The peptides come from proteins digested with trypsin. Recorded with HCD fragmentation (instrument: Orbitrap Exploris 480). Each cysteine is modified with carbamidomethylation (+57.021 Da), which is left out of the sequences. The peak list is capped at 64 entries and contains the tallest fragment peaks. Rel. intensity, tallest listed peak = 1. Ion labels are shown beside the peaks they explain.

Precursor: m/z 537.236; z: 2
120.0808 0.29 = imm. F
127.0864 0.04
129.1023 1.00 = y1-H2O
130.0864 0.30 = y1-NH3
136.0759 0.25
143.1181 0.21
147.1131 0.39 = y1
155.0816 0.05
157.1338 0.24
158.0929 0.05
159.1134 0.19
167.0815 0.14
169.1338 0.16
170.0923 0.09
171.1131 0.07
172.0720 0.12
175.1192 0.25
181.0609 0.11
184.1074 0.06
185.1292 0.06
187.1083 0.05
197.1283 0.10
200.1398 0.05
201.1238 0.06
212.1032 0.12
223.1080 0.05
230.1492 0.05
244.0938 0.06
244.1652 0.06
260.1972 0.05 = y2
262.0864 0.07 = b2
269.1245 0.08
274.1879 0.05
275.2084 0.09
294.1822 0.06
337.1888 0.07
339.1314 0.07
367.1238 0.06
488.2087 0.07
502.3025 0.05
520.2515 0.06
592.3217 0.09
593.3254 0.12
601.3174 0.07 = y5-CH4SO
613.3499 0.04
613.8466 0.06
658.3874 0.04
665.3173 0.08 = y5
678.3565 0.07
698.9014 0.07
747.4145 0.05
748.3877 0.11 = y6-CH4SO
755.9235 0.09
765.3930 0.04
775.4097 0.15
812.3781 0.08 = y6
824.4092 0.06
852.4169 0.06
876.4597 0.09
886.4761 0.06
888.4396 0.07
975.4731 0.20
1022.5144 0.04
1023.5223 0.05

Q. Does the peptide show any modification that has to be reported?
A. Yes, modified as follows: oxidation on M2 and oxidation on M6.

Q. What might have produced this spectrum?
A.
  NM[+15.9949]FEEM[+15.9949]LK - high, 99%

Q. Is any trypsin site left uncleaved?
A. Missed sites: 0.

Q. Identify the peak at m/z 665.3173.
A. Peak m/z 665.3173 -> y5: the last 5 residues (EEMLK), charge 1+.

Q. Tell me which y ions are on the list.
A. y1, y2, y5 and y6.

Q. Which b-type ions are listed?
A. b2.